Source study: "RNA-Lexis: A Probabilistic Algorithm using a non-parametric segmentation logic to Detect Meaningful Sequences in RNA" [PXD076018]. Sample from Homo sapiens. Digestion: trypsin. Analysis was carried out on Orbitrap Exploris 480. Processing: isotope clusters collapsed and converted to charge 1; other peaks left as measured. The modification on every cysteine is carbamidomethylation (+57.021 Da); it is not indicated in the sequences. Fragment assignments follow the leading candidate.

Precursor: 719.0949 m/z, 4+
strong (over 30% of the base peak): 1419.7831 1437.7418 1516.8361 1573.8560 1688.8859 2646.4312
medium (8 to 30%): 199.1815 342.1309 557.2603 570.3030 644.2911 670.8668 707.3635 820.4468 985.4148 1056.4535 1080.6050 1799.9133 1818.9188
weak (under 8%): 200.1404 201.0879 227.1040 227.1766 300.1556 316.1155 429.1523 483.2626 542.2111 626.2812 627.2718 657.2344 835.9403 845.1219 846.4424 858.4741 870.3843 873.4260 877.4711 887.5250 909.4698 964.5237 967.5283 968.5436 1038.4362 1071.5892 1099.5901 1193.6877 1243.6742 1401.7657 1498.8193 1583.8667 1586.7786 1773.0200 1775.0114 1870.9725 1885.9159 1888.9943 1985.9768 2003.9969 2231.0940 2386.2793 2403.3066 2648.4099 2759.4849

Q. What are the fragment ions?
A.
- y6, 570.30
- y7 +H, 707.36
- y8 +I, 820.45
- y10 +LF, 1080.61
- y11 +L, 1193.69
- y13 +PE, 1419.78
- y14 +P, 1516.84
- y15 +G, 1573.86
- y16 +D, 1688.89
- y17(2+) +E, 909.47
- y19 +DA, 2004.00
- b3 +IGE, 300.16
- b5 +EQ, 557.26
- b6 +S, 644.29
- b8 +PE, 870.38
- b9 +D, 985.41
- b10 +A, 1056.45
- y2-18, 200.14
- y13-18, 1401.77
- y14-18, 1498.82
- y16-18(2+), 835.94
- y17-18, 1799.91
- y18-18, 1870.97
- y19-18, 1985.98
- b6-18, 626.28
- b6-17, 627.27
- b10-18, 1038.44
- int. LL-28, 199.18
- int. AE, 201.09
- int. PE, 227.10
- int. LL, 227.18
- int. GEE, 316.12
- int. PED, 342.13
- int. PEDAE, 542.21

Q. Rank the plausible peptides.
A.
1) IGEEQSPEDAEDGPPELLFIHGGHTAK: 0.99

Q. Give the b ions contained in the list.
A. b3, b5, b6, b8, b9 and b10.